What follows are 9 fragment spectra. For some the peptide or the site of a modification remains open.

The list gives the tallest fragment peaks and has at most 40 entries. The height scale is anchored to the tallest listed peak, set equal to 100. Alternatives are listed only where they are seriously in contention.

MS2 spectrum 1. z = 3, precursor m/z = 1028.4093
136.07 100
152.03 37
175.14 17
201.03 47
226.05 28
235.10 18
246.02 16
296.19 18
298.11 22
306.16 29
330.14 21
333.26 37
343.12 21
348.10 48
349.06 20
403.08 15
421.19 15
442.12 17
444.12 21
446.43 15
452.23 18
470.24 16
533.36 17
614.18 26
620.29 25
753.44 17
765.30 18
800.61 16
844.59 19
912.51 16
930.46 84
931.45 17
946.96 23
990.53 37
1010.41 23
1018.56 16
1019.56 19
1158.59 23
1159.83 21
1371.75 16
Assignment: unidentified
Precursor neutral mass: 3082.206 Da

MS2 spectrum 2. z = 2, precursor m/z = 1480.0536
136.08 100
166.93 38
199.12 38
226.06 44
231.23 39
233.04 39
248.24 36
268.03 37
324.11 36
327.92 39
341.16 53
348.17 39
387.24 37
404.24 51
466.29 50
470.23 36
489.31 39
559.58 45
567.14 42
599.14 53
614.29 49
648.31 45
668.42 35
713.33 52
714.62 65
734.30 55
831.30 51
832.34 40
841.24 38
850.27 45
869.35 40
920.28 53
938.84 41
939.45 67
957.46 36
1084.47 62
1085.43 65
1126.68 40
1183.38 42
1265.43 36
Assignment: no peptide assigned
Precursor neutral mass: 2958.093 Da

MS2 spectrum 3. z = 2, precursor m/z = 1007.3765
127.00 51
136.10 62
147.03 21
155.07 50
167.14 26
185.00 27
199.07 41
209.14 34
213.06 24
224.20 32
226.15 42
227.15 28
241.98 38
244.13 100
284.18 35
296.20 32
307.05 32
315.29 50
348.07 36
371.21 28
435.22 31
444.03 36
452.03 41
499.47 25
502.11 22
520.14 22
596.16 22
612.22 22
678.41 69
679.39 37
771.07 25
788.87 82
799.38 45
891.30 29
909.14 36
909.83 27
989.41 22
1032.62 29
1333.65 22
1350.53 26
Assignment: GPSPEGSSSSES(ph)S(ph)PEHAPK
Certainty: very low
Other contenders: GPSPEGSSSS(ph)ESS(ph)PEHAPK - very low; GPSPEGSSS(ph)SESS(ph)PEHAPK - very low; GPSPEGSS(ph)SSESS(ph)PEHAPK - very low
These differ only in where the modification sits.
Precursor neutral mass: 2012.738 Da
Assigned peaks, assuming the first:
  147.03 y(1)
  244.13 y(2)
  315.29 y(3)
  452.03 y(4)
  678.41 y(6)
  155.07 b(2)
  241.98 b(3)
  612.22 b(7)
  226.15 y(2)-H2O
  224.20 b(3)-H2O
  127.00 a(2)
  679.39 y(6) iso1

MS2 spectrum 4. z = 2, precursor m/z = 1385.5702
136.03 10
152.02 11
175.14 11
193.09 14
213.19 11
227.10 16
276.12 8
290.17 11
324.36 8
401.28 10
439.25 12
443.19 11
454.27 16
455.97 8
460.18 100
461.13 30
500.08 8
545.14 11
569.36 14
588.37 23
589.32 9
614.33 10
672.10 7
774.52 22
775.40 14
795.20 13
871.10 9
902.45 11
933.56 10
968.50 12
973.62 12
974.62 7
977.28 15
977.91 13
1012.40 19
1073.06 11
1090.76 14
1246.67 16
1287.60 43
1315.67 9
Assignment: unidentified
Precursor neutral mass: 2769.126 Da

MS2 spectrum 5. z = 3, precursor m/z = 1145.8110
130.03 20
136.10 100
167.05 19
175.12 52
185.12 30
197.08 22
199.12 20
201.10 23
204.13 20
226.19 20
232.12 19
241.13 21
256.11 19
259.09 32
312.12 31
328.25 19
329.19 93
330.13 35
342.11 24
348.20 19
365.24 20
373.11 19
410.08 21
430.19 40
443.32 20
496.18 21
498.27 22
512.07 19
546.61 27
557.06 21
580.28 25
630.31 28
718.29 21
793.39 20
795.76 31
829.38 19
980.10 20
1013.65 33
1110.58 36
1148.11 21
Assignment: no reliable match
Precursor neutral mass: 3434.411 Da

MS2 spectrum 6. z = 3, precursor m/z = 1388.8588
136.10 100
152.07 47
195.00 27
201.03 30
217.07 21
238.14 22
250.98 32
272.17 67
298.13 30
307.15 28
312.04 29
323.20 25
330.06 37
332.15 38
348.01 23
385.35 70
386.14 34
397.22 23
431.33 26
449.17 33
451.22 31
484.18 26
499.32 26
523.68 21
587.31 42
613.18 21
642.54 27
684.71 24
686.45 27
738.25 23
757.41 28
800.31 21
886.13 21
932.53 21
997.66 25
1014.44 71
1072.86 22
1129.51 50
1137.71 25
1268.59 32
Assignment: unassigned
Precursor neutral mass: 4163.555 Da

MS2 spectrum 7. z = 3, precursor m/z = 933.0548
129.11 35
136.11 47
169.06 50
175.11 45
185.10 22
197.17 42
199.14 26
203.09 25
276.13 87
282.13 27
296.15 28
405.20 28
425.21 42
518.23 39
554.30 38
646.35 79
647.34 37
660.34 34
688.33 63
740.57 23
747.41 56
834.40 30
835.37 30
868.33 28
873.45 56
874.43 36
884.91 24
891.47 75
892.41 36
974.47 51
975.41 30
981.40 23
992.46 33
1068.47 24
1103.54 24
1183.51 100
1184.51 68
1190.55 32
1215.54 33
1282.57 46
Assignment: SDISERPS(ph)VDDVES(ph)ETGSTGALETR
Certainty: medium
Other contenders: SDISERPS(ph)VDDVESET(ph)GSTGALETR - very low; SDIS(ph)ERPSVDDVES(ph)ETGSTGALETR - very low
These differ only in where the modification sits.
Precursor neutral mass: 2796.143 Da
Assigned peaks, assuming the first:
  175.11 y(1)
  276.13 y(2)
  405.20 y(3)
  518.23 y(4)
  646.35 y(6)
  747.41 y(7)
  834.40 y(8)
  891.47 y(9)
  992.46 y(10)
  203.09 b(2)
  688.33 b(6)
  1103.54 y(11)-H2O
  185.10 b(2)-H2O
  1068.47 b(10)-H3PO4
  1183.51 b(11)-H3PO4
  1282.57 b(12)-H3PO4
  660.34 y(13)-H3PO4++ or a(6)
  647.34 y(6) iso1
  892.41 y(9) iso1
  1184.51 b(11)-H3PO4 iso1

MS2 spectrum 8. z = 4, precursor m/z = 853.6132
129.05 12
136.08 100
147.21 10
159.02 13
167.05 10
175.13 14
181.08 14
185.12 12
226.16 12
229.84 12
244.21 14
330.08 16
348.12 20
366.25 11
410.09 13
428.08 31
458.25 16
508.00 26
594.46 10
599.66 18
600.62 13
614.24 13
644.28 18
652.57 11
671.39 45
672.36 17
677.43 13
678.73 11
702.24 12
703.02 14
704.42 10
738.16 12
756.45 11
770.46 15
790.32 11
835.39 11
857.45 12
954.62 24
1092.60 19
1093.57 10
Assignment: unidentified
Precursor neutral mass: 3410.424 Da

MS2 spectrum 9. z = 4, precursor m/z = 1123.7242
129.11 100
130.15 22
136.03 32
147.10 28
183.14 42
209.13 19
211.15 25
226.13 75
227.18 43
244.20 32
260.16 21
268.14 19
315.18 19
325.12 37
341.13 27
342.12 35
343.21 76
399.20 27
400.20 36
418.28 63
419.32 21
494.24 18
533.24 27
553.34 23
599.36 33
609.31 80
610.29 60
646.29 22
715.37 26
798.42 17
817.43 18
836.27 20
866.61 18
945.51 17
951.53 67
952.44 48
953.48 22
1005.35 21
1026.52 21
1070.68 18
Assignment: unassigned
Precursor neutral mass: 4490.868 Da

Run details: Species: Mus musculus. Spectra from Orbitrap Fusion Lumos. The fragment scans are low resolution (about ±0.5 m/z).